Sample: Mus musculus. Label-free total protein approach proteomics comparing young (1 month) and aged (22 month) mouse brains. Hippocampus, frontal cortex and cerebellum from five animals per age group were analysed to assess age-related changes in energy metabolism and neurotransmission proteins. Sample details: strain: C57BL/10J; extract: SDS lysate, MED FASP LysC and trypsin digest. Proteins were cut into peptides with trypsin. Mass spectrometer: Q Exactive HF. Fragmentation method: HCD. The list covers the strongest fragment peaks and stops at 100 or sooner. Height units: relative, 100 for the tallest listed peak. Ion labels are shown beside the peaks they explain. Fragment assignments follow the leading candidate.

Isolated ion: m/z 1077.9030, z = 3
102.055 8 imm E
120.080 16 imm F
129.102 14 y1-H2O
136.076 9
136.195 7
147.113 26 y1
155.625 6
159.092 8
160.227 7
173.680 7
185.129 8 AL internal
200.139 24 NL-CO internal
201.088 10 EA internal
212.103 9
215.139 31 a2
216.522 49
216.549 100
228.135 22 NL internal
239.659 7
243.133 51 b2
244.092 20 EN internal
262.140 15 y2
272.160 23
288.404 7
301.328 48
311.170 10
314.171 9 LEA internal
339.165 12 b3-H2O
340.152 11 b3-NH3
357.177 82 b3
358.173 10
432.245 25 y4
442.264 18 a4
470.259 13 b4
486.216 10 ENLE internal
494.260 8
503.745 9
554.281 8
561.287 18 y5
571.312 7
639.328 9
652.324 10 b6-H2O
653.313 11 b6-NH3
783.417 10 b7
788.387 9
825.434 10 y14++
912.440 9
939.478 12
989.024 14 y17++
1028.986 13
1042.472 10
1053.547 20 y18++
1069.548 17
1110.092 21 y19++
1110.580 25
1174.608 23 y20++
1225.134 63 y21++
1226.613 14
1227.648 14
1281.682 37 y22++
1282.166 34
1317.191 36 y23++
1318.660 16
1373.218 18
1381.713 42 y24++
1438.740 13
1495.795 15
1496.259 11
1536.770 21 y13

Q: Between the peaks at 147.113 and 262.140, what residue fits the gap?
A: The gap comes to 115.027. The residue that fits is aspartate (D), residue mass 115.027.

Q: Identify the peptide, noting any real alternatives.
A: IENLEALTELEVLDISFNMLRNIEGIDK (secure, 99%)

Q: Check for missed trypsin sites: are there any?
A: Yes: after R21 (1 in all).

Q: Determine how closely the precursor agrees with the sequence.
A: Theoretical m/z 1077.8988; mass error +3.9 ppm.

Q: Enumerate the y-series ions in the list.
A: y1, y2, y4, y5, y13, y14, y17, y18, y19, y20, y21, y22, y23 and y24.